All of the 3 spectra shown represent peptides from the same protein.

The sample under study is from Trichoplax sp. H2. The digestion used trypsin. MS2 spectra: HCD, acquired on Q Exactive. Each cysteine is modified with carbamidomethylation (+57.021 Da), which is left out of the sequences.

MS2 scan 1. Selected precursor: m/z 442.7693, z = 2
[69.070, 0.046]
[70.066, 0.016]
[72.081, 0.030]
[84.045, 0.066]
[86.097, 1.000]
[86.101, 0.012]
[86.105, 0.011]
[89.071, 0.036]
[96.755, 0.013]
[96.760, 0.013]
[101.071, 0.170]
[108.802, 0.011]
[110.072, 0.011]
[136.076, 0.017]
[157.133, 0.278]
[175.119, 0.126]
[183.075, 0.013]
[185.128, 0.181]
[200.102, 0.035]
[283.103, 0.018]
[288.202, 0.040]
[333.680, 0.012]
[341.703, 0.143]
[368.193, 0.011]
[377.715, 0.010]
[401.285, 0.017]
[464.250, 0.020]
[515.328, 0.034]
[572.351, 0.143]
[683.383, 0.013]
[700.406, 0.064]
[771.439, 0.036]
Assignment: IAQGNLLR
ID confidence: 99%
Fragment matches:
84.045,imm Q-NH3
86.097,imm L/I
101.071,imm Q
157.133,a2
175.119,y1
185.128,b2
200.102,internal AQ
288.202,y2
377.715,y7-NH3^2+
401.285,y3
515.328,y4
572.351,y5
683.383,y6-NH3
700.406,y6
771.439,y7

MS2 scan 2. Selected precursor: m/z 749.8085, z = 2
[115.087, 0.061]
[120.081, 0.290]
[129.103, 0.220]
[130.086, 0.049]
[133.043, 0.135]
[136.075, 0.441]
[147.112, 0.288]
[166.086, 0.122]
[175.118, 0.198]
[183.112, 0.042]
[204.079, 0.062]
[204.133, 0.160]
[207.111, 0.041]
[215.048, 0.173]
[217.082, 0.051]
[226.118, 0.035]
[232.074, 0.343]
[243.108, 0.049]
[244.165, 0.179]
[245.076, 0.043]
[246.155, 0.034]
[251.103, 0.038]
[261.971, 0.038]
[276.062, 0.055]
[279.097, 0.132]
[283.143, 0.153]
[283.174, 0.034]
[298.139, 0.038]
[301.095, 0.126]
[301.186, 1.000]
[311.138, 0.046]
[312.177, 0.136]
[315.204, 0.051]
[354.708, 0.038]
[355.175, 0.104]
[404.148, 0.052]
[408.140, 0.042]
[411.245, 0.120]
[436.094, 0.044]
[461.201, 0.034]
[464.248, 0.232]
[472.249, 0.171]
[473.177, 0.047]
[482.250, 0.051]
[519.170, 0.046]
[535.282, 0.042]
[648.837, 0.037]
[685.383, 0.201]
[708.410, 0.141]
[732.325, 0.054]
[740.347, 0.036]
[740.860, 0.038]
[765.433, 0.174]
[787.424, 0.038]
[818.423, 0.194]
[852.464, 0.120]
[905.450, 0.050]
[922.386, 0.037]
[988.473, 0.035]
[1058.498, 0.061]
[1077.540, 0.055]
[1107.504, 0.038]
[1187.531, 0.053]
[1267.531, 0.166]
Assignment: ACCDSSPWAYPGK
ID confidence: 99%
Fragment matches:
129.103,y1-H2O
130.086,y1-NH3
133.043,imm C(cam)
136.075,imm Y
147.112,y1
204.079,a2
204.133,y2
232.074,b2
276.062,internal CD
283.174,y3-H2O
301.186,y3
355.175,internal PWA
436.094,internal CCD
464.248,y4
535.282,y5
818.423,y7
905.450,y8
1107.504,y10
1267.531,y11

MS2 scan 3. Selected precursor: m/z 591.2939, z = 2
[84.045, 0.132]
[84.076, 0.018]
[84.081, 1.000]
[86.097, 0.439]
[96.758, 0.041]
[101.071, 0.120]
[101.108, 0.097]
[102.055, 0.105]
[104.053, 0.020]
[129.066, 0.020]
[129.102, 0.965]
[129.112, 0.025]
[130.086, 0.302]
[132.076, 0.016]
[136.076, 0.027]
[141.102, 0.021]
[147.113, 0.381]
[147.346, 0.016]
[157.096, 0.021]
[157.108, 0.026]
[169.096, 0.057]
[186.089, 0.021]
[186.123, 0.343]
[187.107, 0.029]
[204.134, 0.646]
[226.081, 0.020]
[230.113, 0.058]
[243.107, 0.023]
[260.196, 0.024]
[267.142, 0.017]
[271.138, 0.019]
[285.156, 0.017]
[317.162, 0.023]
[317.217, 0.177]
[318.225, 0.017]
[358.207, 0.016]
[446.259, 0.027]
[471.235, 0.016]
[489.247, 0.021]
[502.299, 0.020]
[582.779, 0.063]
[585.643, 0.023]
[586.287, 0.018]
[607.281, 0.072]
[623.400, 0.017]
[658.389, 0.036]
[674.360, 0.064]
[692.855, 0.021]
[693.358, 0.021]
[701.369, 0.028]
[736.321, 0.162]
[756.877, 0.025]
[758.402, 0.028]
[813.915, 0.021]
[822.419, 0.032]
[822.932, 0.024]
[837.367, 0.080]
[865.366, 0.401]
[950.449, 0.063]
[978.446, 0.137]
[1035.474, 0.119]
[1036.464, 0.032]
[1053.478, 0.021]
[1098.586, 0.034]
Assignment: RGYTEEELGK
ID confidence: 99%
Fragment matches:
84.045,imm E-H2O
84.081,imm K-NH3
86.097,imm L/I
101.108,imm K
102.055,imm E
129.102,y1-H2O
129.112,a1
130.086,y1-NH3
136.076,imm Y
147.113,y1
187.107,y2-NH3
204.134,y2
317.217,y3
446.259,y4
582.779,prec-NH3^2+
607.281,b5
736.321,b6
837.367,a7
865.366,b7
950.449,y8-H2O
978.446,b8
1035.474,b9
Further peaks fit a co-eluting peptide: KGATMGKPTNQGVNQLK/3 at m/z 591.32, with b2 186.123, y2 260.196, b4 358.207, b5 489.247, y4 502.299, y6 658.389, b7 674.360, y10 1098.586

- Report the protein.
  Dipeptidase (TRIADDRAFT_63860, B3RVF6, Trichoplax adhaerens).

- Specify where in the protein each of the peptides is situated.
  ACCDSSPWAYPGK (182-194), RGYTEEELGK (335-344), IAQGNLLR (345-352).

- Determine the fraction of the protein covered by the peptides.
  31/387 residues (8%).